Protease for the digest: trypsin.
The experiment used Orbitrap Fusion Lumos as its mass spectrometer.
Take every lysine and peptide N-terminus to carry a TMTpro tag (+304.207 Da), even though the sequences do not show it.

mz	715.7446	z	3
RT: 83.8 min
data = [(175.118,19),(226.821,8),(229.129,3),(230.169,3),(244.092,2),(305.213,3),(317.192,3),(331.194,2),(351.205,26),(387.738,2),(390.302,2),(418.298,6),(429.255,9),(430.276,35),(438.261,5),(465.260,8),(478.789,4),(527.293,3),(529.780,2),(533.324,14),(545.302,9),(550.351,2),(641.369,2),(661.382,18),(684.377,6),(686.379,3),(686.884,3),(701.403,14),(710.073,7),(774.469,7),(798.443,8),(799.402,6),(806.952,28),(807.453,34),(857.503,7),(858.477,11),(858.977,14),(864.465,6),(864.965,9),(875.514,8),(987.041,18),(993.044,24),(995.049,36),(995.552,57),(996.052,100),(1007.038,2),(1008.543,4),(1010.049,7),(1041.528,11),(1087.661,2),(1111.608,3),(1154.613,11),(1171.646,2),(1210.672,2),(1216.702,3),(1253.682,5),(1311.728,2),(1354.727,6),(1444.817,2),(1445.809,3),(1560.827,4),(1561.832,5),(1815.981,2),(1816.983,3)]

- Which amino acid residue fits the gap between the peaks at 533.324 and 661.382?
  The match is glutamine (Q): gap 128.058, residue mass 128.059.

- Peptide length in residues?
  The peptide is 16 residues long.

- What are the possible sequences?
  1. LDQLTVIELDRDLAAR, 99%

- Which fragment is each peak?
  430.276 (y4) | 807.453 (y14++ 13C) | 806.952 (y14++) | 351.205 (y6++) | 175.118 (y1) | 661.382 (b3) | 858.977 (b12++ 13C) | 701.403 (y6) | 533.324 (b2) | 1041.528 (y9-NH3) | 858.477 (b12++) | 1154.613 (y10-NH3) | 864.965 (y15++ 13C) | 545.302 (y5) | 465.260 (y8++) | 798.443 (y14-NH3++) | 875.514 (b5) | 774.469 (b4) | 710.073 (precursor-NH3+++) | 857.503 (b5-H2O) | 418.298 (b1) | 799.402 (y7-NH3) | 1354.727 (y12-NH3) | 684.377 (y6-NH3) | 864.465 (y15++) | 1253.682 (y11-NH3) | 527.293 (y5-H2O) | 317.192 (y3) | 1445.809 (b10 13C) | 305.213 (whole tag) | 229.129 (y2-NH3) | 1216.702 (b8) | 686.884 (y12++ 13C) | 686.379 (y12++) | 390.302 (a1) | 1444.817 (b10) | 244.092 (internal-DQ) | 529.780 (y9++) | 1087.661 (b7) | 1171.646 (y10)

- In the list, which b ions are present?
  b1, b2, b3, b4, b5, b7, b8, b10 and b12.

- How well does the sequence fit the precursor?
  Theoretical m/z 715.7448; mass error -0.3 ppm.

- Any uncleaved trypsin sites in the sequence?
  Uncut after R11; total 1.